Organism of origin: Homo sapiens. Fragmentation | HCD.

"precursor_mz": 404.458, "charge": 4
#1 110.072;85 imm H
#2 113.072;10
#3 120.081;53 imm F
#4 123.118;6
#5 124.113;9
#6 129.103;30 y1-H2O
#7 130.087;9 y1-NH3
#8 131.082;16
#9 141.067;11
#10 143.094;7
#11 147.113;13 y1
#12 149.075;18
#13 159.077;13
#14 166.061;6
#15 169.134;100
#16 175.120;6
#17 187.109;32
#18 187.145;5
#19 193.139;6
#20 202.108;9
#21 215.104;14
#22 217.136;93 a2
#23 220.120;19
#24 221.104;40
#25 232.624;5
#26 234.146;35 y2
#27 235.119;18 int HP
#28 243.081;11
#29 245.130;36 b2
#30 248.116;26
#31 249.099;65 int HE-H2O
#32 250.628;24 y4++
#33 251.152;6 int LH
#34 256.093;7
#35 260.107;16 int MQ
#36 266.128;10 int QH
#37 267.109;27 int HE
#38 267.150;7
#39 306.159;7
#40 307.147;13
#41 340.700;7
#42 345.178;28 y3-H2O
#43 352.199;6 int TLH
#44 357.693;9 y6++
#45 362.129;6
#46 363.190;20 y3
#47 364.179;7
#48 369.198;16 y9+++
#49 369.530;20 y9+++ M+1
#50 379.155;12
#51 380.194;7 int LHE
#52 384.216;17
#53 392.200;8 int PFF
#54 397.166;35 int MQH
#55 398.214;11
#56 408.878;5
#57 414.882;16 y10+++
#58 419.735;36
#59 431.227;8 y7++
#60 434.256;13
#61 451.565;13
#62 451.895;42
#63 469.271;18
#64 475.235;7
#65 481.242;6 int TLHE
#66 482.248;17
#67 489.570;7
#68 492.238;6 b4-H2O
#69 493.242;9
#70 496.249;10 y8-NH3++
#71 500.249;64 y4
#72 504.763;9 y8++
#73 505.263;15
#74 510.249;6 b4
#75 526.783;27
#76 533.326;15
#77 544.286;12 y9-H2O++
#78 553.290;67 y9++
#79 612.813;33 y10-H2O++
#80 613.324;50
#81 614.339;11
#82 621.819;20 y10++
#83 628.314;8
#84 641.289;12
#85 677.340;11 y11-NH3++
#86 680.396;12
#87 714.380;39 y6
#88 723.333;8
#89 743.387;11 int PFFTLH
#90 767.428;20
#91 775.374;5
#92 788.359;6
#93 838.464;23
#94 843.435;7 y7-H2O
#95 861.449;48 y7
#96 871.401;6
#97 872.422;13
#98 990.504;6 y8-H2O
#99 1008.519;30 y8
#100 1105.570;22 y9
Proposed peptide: LMQHPFFTLHESK, 99%
Modifications: none
Chemical formula: C75H111N19O19S
Calculated monoisotopic mass: 1613.8024 Da
Explained intensity: 56%
Cleavages seen: 10 of 12
Residues whose order the peaks leave open: L1-M2, T8-L9